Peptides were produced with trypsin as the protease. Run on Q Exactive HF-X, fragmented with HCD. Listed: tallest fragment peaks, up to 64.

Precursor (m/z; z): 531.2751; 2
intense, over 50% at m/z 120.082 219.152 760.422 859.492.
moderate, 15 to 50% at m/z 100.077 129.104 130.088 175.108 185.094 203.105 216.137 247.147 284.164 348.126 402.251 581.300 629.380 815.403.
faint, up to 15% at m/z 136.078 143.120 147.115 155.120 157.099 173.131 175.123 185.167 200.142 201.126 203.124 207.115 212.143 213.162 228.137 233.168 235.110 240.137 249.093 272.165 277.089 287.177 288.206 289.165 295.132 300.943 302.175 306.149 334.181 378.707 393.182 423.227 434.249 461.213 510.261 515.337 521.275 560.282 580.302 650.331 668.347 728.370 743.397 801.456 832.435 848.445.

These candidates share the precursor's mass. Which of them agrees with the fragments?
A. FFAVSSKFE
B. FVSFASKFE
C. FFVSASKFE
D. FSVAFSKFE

(B)
A count of matched b and y ions gives 3 for A, 8 for B, 4 for C and 6 for D.

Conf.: secure
Assignments: [(295.132, "y2"), (423.227, "y3"), (510.261, "y4"), (581.300, "y5"), (728.370, "y6"), (815.403, "y7"), (247.147, "b2"), (334.181, "b3"), (219.152, "a2"), (287.177, "int(ASK)"), (306.149, "int(SFA)"), (393.182, "int(SFAS)"), (120.082, "imm F")]
Apparently also in the isolation window: TTVMNLLNR, charge 2, m/z 531.30; its peaks: y1 175.123, b2 203.105, y2 289.165, b3 302.175, y3 402.251, y4 515.337, y5 629.380, y6 760.422, y7 859.492